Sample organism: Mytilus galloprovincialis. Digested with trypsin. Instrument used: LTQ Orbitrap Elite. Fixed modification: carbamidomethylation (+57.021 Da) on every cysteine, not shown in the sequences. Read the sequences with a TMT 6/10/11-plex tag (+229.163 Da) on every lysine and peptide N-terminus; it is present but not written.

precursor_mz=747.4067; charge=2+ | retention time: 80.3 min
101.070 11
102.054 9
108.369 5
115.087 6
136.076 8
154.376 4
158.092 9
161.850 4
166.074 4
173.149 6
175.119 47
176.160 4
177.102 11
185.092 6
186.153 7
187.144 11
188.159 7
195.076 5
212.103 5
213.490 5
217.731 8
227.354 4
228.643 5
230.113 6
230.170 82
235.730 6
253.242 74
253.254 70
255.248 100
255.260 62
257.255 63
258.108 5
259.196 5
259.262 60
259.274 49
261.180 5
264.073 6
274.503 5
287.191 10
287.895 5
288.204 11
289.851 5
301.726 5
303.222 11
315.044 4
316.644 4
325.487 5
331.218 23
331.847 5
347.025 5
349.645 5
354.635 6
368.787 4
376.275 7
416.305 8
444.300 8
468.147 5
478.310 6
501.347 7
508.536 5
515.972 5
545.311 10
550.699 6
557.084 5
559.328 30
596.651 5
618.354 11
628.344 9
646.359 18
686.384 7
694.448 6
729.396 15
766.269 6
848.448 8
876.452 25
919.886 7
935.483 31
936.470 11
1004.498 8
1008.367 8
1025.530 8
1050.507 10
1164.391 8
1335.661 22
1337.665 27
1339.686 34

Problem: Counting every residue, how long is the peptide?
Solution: Peptide length = 11 residues.

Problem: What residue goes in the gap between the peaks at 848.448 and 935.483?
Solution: The interval measures 87.035 and matches serine (S), residue mass 87.032.

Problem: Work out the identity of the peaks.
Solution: y(1) = 175.12, y(2) = 288.20, y(5) = 618.35, y(7) = 848.45, y(8) = 935.48, y(9) = 1050.51, b(1) = 331.22, b(2) = 444.30, b(3) = 559.33, b(4) = 646.36, b(6) = 876.45, b(7) = 1004.50, y(1)-NH3 = 158.09, b(4)-H2O = 628.34, b(5)-H2O = 729.40, a(1) = 303.22, a(2) = 416.31, immonium Q = 101.07, immonium E = 102.05, cleaved tag = 230.17

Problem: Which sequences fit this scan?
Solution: TLDSTEQTTLR
Confidence: 0.99

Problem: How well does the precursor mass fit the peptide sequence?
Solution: The computed m/z is 747.4041; the error is therefore +3.5 ppm.

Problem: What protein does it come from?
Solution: Piezo-type mechanosensitive ion channel component (MGAL_10B036906, A0A8B6E403), residues 2180 to 2190; the same sequence is also encoded elsewhere (other genes: 1).

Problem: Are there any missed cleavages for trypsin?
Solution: There are none.